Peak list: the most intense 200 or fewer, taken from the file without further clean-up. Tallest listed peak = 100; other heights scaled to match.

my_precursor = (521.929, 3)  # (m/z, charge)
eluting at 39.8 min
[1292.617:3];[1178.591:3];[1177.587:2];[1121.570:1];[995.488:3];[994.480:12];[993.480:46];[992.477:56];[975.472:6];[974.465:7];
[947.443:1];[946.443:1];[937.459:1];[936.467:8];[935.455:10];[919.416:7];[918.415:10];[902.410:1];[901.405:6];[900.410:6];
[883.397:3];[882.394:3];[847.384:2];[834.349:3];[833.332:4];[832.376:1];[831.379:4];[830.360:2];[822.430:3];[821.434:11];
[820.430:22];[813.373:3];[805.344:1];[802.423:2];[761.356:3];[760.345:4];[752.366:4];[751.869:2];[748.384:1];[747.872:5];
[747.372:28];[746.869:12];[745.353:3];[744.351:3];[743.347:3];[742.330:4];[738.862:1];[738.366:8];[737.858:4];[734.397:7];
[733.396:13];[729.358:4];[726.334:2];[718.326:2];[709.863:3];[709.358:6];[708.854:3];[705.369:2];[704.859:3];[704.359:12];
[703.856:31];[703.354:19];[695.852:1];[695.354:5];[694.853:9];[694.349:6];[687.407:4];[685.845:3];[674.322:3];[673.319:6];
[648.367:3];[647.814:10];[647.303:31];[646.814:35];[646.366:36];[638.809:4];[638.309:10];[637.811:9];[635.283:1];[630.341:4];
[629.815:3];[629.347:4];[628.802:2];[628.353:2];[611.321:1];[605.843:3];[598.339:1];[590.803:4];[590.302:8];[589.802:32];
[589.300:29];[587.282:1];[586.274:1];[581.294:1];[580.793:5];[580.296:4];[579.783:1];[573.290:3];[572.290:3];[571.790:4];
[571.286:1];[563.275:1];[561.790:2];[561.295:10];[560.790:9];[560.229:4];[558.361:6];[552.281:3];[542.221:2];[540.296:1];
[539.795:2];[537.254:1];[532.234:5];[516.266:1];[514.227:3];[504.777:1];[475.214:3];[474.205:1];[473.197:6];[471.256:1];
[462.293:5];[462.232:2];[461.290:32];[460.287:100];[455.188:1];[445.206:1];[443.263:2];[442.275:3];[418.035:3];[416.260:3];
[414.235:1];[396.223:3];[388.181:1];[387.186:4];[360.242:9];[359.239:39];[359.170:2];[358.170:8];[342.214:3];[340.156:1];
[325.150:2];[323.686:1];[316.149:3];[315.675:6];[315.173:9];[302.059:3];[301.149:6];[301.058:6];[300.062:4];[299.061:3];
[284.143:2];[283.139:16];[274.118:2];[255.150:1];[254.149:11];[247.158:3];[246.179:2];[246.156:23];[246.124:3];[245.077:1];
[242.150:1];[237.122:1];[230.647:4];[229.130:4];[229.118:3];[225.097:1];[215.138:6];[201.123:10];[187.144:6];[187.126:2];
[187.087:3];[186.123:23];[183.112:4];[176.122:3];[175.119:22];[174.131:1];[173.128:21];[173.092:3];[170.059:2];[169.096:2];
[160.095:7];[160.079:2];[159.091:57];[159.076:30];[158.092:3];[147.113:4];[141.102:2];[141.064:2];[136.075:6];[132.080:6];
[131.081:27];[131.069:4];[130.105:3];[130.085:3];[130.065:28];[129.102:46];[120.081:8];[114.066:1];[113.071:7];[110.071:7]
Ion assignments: 175.119 (y1 +R), 246.156 (y2 +A), 359.239 (y3 +L), 460.287 (y4 +T), 230.647 (y4 2+), 646.366 (y5 +W), 323.686 (y5 2+), 733.396 (y6 +S), 820.430 (y7 +S), 935.455 (y8 +D), 992.477 (y9 +G), 560.790 (y10 2+ +K), 1177.587 (y11 +G), 589.300 (y11 2+), 1292.617 (y12 +D), 646.814 (y12 2+), 703.354 (y13 2+ +L), 746.869 (y14 2+ +S), 159.076 (b2 +AS), 387.186 (b4 +LD), 744.351 (b8), 831.379 (b9 +S), 918.415 (b10 +S), 158.092 (y1-NH3), 229.130 (y2-NH3), 342.214 (y3-NH3), 442.275 (y4-H2O), 443.263 (y4-NH3), 628.353 (y5-H2O), 315.173 (y5-NH3 2+), 802.423 (y7-H2O), 974.465 (y9-H2O), 552.281 (y10-NH3 2+), 580.296 (y11-H2O 2+), 637.811 (y12-H2O 2+), 694.349 (y13-H2O 2+), 141.064 (b2-H2O), 254.149 (b3-H2O), 726.334 (b8-H2O), 813.373 (b9-H2O), 900.410 (b10-H2O), 131.081 (a2), 173.128 (int. SL-CO), 183.112 (int. SL-H2O), 186.123 (int. GK), 187.144 (int. TL-CO), 201.123 (int. SL), 215.138 (int. TL), 229.118 (int. LD), 246.124 (int. SW-CO), 274.118 (int. SW), 301.149 (int. DGK), 316.149 (int. SLD), 358.170 (int. DGKG), 388.181 (int. KGDS), 414.235 (int. LDGK), 159.091 (immonium W), 160.079 (b2 iso1), 160.095 (immonium W iso1), 174.131 (int. SL-CO iso1), 176.122 (y1 iso1), 187.126 (int. GK iso1), 247.158 (y2 iso1), 255.150 (b3-H2O iso1), 315.675 (y5-NH3 2+ iso1), 359.170 (int. DGKG iso1), 360.242 (y3 iso1), 461.290 (y4 iso1), 462.293 (y4 iso2), 561.295 (y10 2+ iso1), 580.793 (y11-H2O 2+ iso1), 581.294 (y11-H2O 2+ iso2), 589.802 (y11 2+ iso1), 590.302 (y11 2+ iso2), 590.803 (y11 2+ iso3), 638.309 (y12-H2O 2+ iso1), 638.809 (y12-H2O 2+ iso2), 694.853 (y13-H2O 2+ iso1), 695.354 (y13-H2O 2+ iso2), 695.852 (y13-H2O 2+ iso3), 703.856 (y13 2+ iso1), 704.359 (y13 2+ iso2), 704.859 (y13 2+ iso3), 734.397 (y6 iso1), 745.353 (b8 iso1), 821.434 (y7 iso1), 832.376 (b9 iso1), 901.405 (b10-H2O iso1), 902.410 (b10-H2O iso2), 919.416 (b10 iso1), 936.467 (y8 iso1), 975.472 (y9-H2O iso1), 993.480 (y9 iso1), 994.480 (y9 iso2), 995.488 (y9 iso3)
Matches:
1. ASLDGKGDSSWTLAR (firm)
PTMs: none
Molecular formula: C66H106N20O24
Species: Homo sapiens
Precursor neutral mass: 1562.765 Da
Order taken from the database: none

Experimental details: Species sampled: Homo sapiens. The peptide ions were fragmented by HCD.